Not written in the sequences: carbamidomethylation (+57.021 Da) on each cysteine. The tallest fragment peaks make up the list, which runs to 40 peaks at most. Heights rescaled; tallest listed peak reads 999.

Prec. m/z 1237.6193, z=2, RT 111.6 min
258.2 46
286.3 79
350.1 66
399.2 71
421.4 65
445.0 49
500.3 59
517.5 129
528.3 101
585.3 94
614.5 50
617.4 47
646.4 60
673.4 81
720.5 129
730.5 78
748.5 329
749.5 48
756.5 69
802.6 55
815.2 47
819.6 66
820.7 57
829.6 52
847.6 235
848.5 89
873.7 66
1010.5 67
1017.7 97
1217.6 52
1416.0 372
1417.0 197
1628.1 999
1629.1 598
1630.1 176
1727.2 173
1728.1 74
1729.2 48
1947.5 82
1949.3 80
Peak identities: y6 673.4, y7 +E 802.6, y8 +A 873.7, y10 +GS 1017.7, y12 +AE 1217.6, y14 +PT 1416.0, y16 +PD 1628.1, y17 +V 1727.2, y19 +GY 1947.5, b3 +N(deam)GL 286.3, b4 +I 399.2, b5 +E 528.3, b6 +G 585.3, b7 +Y 748.5, b8 +V 847.6, b7-H2O 730.5, b8-H2O 829.6, a3 258.2, a5 500.3, a7 720.5, a8 819.6, b7 isotope 749.5, b8 isotope 848.5, y14 isotope 1417.0, y16 isotope 1629.1, y17 isotope 1728.1
Suggested sequence: N(deam)GLIEGYVPDPTAEGSAELTQALK (0.95)
Formula: C108H172N26O40 | Theoretical neutral mass: 2473.2224 Da | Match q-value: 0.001 | From protein: Polyribonucleotide nucleotidyltransferase (pnp, Q9RSR1) | Location: 275-298 | Organism: Deinococcus radiodurans | Measured neutral mass: 2473.224 Da | Stretches of unproven order: N1-L3, P9-D10, P11-T12, A13-E14, G15-S16, L19-K24

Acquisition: Biological source: Deinococcus radiodurans R1 = ATCC 13939 = DSM 20539. Lysates were pulled down with biotinylated 8-oxoG or unmodified 24-mer RNA on streptavidin beads and eluted with high salt. The eluate was run briefly into SDS-PAGE and digested with trypsin in-gel. LC-MS/MS on Orbitrap, with Sequest HT spectral counting. The enzyme used for digestion was trypsin. Fragmentation = HCD. MS2 resolution: low (0.5 m/z tolerance).